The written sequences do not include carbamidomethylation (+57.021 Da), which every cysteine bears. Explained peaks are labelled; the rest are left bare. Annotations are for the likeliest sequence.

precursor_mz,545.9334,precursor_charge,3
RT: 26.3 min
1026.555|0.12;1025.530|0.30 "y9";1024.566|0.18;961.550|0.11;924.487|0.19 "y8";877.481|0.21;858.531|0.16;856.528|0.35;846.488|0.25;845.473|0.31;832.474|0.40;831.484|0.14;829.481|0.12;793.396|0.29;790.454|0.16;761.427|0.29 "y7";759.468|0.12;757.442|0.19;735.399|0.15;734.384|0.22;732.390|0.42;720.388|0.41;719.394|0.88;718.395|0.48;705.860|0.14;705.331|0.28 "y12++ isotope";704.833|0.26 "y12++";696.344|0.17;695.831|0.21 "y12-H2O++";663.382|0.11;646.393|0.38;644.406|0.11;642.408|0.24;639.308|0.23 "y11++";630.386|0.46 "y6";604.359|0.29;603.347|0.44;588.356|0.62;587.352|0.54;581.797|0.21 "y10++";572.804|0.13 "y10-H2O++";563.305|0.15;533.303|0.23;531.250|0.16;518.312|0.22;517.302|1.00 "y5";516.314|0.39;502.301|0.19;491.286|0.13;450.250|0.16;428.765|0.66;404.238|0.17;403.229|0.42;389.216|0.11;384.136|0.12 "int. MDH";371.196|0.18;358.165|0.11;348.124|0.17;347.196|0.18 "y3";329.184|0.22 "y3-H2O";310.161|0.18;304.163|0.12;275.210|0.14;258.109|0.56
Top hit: NLMDHTYMLGIEAK
Confidence in the match: very strong
Molecular formula: C71H114N18O22S2 | Calculated monoisotopic mass: 1634.7796 Da | Precursor mass error: -0.8 ppm | Intensity explained: 24% | Bond coverage: 9 of 13 | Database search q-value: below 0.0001 | Stretches of unproven order: N1-L2, G10-I11, E12-K14
Likely interfering peptide: GAELMALVER, charge 2, m/z 544.79; its peaks: 258.109 [b3], 304.163 [y2], 371.196 [b4], 403.229 [y3], 516.314 [y4], 587.352 [y5], 718.395 [y6]

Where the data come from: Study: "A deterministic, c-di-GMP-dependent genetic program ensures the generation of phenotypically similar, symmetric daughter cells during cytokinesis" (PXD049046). Species of origin: Myxococcus xanthus. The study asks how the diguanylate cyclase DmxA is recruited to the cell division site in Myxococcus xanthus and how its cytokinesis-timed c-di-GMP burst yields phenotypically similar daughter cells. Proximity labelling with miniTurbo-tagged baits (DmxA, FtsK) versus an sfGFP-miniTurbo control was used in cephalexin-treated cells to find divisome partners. Recorded for this sample: material: cells; treatment: biotin 100 µM and cephalexin 35 µg/ml; time: 4 h; medium: 1% CTT liquid medium; extract: streptavidin enrichment of biotinylated proteins, on-bead tryptic digest. Cleavage enzyme: trypsin. Run on Orbitrap Exploris 480, fragmented with HCD.